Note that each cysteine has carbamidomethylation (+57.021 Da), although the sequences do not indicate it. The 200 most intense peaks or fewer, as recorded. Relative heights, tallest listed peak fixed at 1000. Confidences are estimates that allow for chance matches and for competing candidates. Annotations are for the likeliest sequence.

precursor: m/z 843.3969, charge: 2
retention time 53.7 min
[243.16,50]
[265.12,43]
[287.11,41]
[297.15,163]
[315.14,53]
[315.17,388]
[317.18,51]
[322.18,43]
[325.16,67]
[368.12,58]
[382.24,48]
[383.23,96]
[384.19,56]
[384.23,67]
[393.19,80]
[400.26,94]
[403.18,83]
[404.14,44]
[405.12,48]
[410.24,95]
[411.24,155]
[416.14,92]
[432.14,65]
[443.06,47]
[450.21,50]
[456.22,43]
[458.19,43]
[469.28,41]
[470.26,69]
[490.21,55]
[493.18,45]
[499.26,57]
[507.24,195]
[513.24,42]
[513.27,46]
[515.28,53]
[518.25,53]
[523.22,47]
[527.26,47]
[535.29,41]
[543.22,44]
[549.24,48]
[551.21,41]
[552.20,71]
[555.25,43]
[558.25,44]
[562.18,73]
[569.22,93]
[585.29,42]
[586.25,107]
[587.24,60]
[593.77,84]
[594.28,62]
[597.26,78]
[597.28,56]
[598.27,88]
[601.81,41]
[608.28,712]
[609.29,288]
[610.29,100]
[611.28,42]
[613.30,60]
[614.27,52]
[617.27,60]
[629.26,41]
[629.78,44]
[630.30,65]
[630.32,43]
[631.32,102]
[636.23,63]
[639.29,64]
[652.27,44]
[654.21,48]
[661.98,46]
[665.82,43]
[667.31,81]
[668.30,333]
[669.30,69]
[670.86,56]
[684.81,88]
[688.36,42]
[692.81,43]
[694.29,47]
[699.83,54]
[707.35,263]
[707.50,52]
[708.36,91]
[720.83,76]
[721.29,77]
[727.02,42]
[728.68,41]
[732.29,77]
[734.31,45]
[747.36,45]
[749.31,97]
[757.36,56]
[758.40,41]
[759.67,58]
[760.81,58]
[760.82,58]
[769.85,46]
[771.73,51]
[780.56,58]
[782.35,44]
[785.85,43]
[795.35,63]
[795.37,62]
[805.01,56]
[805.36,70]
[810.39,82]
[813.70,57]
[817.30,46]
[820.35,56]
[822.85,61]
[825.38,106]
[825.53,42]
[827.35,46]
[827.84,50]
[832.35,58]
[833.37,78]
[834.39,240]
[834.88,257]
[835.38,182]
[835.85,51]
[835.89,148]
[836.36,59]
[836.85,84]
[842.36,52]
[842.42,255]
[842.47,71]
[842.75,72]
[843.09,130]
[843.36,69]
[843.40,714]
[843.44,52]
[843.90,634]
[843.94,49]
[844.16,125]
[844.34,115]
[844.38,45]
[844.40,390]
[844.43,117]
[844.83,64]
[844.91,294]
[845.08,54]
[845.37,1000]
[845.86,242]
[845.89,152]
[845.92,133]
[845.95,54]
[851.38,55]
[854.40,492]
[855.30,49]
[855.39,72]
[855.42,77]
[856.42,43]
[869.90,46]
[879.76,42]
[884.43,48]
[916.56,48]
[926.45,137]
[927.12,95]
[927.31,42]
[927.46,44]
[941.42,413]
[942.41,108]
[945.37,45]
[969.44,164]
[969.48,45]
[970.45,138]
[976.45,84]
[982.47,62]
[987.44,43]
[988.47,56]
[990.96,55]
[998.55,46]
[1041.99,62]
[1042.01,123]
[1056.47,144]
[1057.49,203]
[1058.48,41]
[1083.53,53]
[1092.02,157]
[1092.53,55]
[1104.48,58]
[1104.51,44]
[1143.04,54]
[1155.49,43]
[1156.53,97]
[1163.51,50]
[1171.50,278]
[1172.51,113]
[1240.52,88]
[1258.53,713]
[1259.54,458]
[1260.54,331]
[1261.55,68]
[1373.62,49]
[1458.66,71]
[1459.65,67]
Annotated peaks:
- 1258.53: y11
- 608.28: y5
- 1259.54: y11 13C
- 315.17: b3
- 1260.54: y11 13C2
- 609.29: y5 13C
- 1171.50: y10
- 707.35: y6
- 834.88: precursor-H2O++ 13C
- 834.39: precursor-H2O++
- 507.24: y4
- 835.38: precursor-H2O++ 13C2
- 969.44: y8
- 297.15: b3-H2O
- 835.89: precursor-H2O++ 13C3
- 1056.47: y9
- 970.45: y8 13C
- 1172.51: y10 13C
- 586.25: y10++
- 610.29: y5 13C2
- 410.24: b4-H2O
- 708.36: y6 13C
- 1240.52: y11-H2O
- 403.18: internal SISD
- 393.19: y3
- 720.83: y13-H2O++
- 1458.66: y13
- 1261.55: y11 13C3
- 1459.65: y13 13C
- 630.30: b6
- 832.35: b8
- 490.21: y4-NH3
- 515.28: b5
- 405.12: internal SDSD
- 629.78: y11++
Likeliest peptide: LNSISDSDFVTNSMR (high, 99%)
Modified residues: none; Calculated monoisotopic mass: 1684.7726 Da; Matched intensity: 31%; Neutral mass: 1684.779 Da; Residues whose order the peaks leave open: L1-N2, S13-R15

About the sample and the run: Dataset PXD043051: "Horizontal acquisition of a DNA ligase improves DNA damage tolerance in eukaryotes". The biological source of the sample is Adineta vaga. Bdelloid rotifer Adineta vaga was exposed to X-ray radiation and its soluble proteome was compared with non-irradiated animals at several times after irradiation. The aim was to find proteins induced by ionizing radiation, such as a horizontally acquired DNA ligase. The sample: material: whole animal soluble protein extract. Protease for the digest: trypsin. Spectrometer: timsTOF Pro.